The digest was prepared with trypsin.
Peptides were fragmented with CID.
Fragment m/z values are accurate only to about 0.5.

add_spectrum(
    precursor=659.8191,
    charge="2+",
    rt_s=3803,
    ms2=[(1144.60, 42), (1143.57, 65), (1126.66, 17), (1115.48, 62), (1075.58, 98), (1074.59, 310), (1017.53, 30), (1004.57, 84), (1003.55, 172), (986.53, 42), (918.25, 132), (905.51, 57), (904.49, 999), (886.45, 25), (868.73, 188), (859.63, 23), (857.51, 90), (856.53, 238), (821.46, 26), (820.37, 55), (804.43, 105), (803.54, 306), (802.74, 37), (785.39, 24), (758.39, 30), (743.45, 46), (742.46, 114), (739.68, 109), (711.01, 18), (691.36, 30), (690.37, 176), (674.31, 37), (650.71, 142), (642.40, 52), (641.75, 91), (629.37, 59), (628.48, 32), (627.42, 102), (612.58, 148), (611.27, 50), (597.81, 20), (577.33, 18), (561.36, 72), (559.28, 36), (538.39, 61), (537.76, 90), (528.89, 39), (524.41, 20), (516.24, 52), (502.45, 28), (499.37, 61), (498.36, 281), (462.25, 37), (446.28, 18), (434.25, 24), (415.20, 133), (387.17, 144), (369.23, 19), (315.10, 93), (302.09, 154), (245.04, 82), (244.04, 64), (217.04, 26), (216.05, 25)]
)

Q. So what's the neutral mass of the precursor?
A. 1317.624 Da, i.e. (m/z − 1.00728) × 2.

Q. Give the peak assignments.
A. 904.49 (y8+), 1074.59 (y10+), 803.54 (y7+), 498.36 (b5-H2O+), 690.37 (y6+), 302.09 (b3+), 387.17 (a4+), 650.71 (precursor-H2O++), 415.20 (b4+), 804.43 (y7+ iso1), 1075.58 (y10+ iso1), 315.10 (y3-H2O+), 537.76 (y10++), 245.04 (b2+), 561.36 (y5+), 1115.48 (b10+), 499.37 (b5-H2O+ iso1), 629.37 (b6+), 905.51 (y8+ iso1), 516.24 (b5+), 611.27 (b6-H2O+), 986.53 (b9+), 758.39 (b7+), 691.36 (y6+ iso1), 1017.53 (y9+), 217.04 (a2+), 886.45 (y8-H2O+), 785.39 (y7-H2O+), 446.28 (y4+)

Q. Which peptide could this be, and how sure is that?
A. DEGITLEDLEGK
Estimated confidence: 0.99

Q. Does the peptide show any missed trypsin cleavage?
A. No missed cleavages.

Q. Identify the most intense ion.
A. Ion: y8+. m/z: 904.49. Corresponds to the last 8 residues (TLEDLEGK), charge 1+.